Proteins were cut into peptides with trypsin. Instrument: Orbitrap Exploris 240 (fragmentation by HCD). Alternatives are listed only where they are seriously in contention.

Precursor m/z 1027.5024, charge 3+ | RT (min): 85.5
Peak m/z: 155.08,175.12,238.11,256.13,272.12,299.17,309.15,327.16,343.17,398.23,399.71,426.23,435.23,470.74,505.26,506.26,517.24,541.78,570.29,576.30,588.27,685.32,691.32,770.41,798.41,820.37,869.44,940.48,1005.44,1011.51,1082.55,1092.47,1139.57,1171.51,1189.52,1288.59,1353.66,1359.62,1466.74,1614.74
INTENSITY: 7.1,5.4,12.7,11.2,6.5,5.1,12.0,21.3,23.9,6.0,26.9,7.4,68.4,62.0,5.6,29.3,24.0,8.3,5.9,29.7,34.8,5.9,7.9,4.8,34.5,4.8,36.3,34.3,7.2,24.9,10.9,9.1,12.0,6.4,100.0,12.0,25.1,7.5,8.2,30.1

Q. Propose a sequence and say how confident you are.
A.
1. [+229.1629]-DGDAPLAAAAGVDLPGTAVPSGQEDATTAGR | secure

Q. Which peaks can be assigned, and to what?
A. 155.08 (internal PG); 175.12 (y1); 238.11 (internal PGT-18); 256.13 (internal PGT); 272.12 (internal GVD); 299.17 (internal AAGV); 327.16 (internal PGTA); 426.23 (internal PGTAV); 505.26 (y5); 517.24 (b3); 576.30 (y6); 588.27 (b4); 685.32 (b5); 691.32 (y7); 770.41 (a6); 798.41 (b6); 820.37 (y8); 869.44 (b7); 940.48 (b8); 1005.44 (y10); 1011.51 (b9); 1082.55 (b10); 1092.47 (y11); 1139.57 (b11); 1171.51 (y12-18); 1189.52 (y12); 1288.59 (y13); 1353.66 (b13); 1359.62 (y14); 1466.74 (b14); 1614.74 (y17)

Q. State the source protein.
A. Solute carrier family 12, member 2 (Slc12a2, E9QM38), residues 18 to 48.